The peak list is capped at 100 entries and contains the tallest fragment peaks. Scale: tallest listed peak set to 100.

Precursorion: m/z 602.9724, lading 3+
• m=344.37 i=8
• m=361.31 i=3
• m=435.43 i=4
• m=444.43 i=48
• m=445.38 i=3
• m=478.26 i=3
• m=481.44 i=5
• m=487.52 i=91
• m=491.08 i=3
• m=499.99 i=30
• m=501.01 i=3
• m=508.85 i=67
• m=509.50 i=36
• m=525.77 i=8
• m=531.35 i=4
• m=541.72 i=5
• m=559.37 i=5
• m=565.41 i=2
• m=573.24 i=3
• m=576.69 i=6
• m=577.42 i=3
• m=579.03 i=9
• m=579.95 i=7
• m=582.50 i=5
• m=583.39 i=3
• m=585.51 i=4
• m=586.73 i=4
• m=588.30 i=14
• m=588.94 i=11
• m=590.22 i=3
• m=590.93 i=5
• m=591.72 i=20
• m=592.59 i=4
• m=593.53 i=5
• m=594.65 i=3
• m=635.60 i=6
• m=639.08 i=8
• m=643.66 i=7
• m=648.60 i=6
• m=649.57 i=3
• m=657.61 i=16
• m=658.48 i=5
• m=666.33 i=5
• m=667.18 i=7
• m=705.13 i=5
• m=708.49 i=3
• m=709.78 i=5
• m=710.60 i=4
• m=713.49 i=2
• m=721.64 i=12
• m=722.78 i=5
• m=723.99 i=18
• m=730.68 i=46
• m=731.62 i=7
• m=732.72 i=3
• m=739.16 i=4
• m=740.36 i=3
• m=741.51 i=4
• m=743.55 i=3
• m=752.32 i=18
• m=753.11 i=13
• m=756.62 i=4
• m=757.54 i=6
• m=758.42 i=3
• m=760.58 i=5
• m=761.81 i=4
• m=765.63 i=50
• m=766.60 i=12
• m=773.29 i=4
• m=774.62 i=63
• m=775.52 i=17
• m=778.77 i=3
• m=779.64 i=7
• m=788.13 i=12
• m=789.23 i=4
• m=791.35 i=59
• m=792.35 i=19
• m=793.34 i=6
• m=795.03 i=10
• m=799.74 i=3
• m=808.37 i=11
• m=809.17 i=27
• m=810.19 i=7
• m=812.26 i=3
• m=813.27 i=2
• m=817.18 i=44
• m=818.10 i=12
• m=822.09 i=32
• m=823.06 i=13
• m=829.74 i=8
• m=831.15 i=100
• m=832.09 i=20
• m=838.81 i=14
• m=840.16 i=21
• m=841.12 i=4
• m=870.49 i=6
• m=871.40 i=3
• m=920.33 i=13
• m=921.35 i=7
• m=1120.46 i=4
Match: MTDTRADEAERGITIK [0.99]
Chemical formula: C73H127N23O28S
Monoisotopic mass: 1805.8942 Da
Intensity explained: 52%
Cleavages seen: 10 of 15
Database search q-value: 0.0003
Stretches of unproven order: T4-D7, A9-E10, G12-I13
Fragment annotation:
- 361.31: y3
- 444.43: y8^2
- 487.52: y13^3 or b9-H2O^2
- 508.85: y9^2
- 531.35: y5
- 588.30: b5-NH3
- 721.64: y13-H2O^2
- 723.99: b13^2
- 730.68: y13^2
- 765.63: b14-H2O^2
- 774.62: b14^2
- 788.13: y14^2
- 791.35: b7
- 792.35: b7 iso1
- 822.09: b15-H2O^2
- 831.15: b15^2
- 838.81: y15^2
- 920.33: b8
- 921.35: b8 iso1
- 1120.46: b10

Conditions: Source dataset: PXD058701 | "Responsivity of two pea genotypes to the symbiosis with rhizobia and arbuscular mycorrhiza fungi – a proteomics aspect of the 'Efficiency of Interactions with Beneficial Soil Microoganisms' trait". The sample was sourced from Lathyrus oleraceus. Sample details: strain: k-3358 (low responsive); material: root; treatment: non-inoculated control; time: 4 weeks growth; medium: non-sterile soil. Digestion: trypsin. Instrument = LTQ Orbitrap; fragmentation = CID. Expect fragment mass errors of up to 0.5 m/z.